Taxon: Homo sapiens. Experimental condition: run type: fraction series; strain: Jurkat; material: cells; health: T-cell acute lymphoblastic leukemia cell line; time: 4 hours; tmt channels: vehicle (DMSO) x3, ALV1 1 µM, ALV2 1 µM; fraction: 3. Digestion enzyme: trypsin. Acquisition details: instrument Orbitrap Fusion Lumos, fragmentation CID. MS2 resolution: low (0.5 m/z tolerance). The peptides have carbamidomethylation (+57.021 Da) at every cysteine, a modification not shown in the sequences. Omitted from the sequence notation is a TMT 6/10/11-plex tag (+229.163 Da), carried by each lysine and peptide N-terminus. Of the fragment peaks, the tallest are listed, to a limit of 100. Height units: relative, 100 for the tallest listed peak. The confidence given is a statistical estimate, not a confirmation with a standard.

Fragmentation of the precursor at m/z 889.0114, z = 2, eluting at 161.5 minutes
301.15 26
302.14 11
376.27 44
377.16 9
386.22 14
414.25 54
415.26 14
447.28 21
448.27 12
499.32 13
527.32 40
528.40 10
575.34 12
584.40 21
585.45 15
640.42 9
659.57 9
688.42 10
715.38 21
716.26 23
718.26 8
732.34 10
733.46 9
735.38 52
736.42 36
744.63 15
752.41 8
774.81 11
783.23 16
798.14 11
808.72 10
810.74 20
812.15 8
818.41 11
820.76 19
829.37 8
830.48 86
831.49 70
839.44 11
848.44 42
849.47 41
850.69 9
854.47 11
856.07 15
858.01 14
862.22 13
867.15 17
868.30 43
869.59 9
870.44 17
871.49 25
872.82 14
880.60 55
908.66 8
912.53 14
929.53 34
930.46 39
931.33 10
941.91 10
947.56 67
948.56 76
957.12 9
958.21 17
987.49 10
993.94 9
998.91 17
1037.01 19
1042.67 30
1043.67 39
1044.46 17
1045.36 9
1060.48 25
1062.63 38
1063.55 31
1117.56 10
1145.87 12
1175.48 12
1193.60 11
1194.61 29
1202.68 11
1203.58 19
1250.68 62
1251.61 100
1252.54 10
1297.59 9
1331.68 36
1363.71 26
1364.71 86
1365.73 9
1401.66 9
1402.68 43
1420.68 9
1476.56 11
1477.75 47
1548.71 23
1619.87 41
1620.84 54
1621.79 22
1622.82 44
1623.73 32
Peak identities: 376.27 (y_1) | 447.28 (y_2) | 575.34 (y_3) | 735.38 (y_4) | 848.44 (y_5) | 947.56 (y_6) | 1062.63 (y_7) | 1193.60 (y_8) | 1250.68 (y_9) | 1363.71 (y_10) | 301.15 (b_1) | 414.25 (b_2) | 527.32 (b_3) | 584.40 (b_4) | 715.38 (b_5) | 929.53 (b_7) | 1042.67 (b_8) | 1202.68 (b_9) | 1401.66 (b_11) | 718.26 (y_4-NH3) | 386.22 (a_2) | 499.32 (a_3) | 830.48 (b_6 or y_5-H2O) | 377.16 (y_1 iso1) | 415.26 (b_2 iso1) | 528.40 (b_3 iso1) | 1063.55 (y_7 iso1)
Top candidate: AILGMDVLCQAK
Probability: 99%
PTMs: only the fixed ones | Theoretical neutral mass: 1776.0043 Da | Bonds covered: 11 of 11 | Neutral mass: 1776.008 Da | Termini: one end was not made by the enzyme